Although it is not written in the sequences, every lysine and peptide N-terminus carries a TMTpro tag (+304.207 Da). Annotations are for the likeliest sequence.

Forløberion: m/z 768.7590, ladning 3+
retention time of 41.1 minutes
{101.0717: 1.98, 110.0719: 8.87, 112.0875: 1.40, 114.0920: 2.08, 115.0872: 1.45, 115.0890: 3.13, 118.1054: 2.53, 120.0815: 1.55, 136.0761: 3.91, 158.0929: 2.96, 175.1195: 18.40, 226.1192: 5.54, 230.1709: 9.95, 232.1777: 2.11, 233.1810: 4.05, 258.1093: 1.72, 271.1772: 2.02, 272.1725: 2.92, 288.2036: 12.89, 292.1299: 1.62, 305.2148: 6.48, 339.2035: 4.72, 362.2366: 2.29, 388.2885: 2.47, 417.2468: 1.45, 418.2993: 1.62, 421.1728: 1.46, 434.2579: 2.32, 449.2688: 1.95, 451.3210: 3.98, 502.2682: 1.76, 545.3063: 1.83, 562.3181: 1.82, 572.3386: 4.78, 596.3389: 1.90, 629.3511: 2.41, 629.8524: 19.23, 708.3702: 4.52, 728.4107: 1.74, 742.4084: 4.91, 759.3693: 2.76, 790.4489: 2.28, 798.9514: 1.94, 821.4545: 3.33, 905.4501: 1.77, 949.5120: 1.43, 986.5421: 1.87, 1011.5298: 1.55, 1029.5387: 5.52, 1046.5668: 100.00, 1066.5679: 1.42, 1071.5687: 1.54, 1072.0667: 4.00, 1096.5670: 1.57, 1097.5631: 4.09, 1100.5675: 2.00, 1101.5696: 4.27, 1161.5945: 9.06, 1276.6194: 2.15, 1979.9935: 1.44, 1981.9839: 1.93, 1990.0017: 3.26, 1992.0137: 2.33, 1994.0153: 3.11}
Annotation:
ion	m/z
y1 +R	175.1195
y2 +I	288.2036
y3 +E	417.2468
y4 +Q	545.3063
y5 +Y	708.3702
y6 +L	821.4545
y7 +Q	949.5120
y8 +P	1046.5668
y9 +D	1161.5945
y10 +D	1276.6194
b1 +G	362.2366
b2 +S	449.2688
b3 +F	596.3389
b5^2+ +KD	572.3386
b6^2+ +D	629.8524
b8^2+ +PQ	742.4084
b9^2+ +L	798.9514
y1-NH3	158.0929
y2-NH3	271.1772
y8-NH3	1029.5387
int. PQ	226.1192
int. QE	258.1093
int. YQ	292.1299
int. PQL	339.2035
int. YQE	421.1728
int. PQLY	502.2682
int. PQLYQE	759.3693
Imm-Q	101.0717
Imm-R-NH3	112.0875
Imm-F	120.0815
Imm-Y	136.0761
intact tag	305.2148
Best hit: GSFKDDPQLYQEIR
Estimated confidence: 0.99
Next best: nothing close
Formula: C91[13C]14H164N22[15N]4O31 | Calculated mass: 2303.2407 Da | Precursor mass error: +6.3 ppm | Share of listed intensity explained: 72% | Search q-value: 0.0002 | Protein: Rho guanine nucleotide exchange factor 16 (Arhgef16, Q3U5C8) | Residues: 211-224 | Neutral mass: 2303.255 Da

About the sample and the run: Sample organism: Mus musculus. Liver fractions run on short gels, in-gel trypsin digestion, TMT 18-plex labelling, pooled, basic pH reverse-phase offline fractionation, nano C18 acidic LC-MS/MS (90 min) in data-dependent HCD mode. The sample: run type: fraction series; material: liver; fraction: 40. Protease for the digest: trypsin. Fragmentation: HCD; instrument: Orbitrap Exploris 480.